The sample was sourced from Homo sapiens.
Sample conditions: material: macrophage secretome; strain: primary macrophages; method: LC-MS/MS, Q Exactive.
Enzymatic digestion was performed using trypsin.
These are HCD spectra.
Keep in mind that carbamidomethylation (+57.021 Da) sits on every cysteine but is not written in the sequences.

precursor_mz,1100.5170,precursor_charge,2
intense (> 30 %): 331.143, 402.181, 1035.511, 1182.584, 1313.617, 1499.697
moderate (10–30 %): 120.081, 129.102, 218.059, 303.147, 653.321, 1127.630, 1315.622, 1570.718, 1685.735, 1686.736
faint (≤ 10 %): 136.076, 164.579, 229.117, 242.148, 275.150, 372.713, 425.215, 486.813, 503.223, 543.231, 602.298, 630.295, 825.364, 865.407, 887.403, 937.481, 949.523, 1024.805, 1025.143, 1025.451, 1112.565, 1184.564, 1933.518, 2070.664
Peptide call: CGIALDAWMFPLGDEVYSR
Assignment confidence: almost certain
Alternatives: -
Modifications: only the fixed ones
Precursor error: +3.0 ppm
Explained intensity: 78%
Neutral mass: 2199.019 Da
Assigned peaks: 1035.511 = y9 | 331.143 = b3 | 1182.584 = y10 | 1313.617 = y11 | 402.181 = b4 | 1499.697 = y12 | 218.059 = b2 | 1686.736 = y14+i | 120.081 = immonium F | 303.147 = a3 | 1570.718 = y13 | 1685.735 = y14 | 653.321 = y5 | 630.295 = b6 | 136.076 = immonium Y | 825.364 = y7 | 242.148 = int(GIA) | 887.403 = b8 | 229.117 = int(LD) | 425.215 = y3 | 602.298 = a6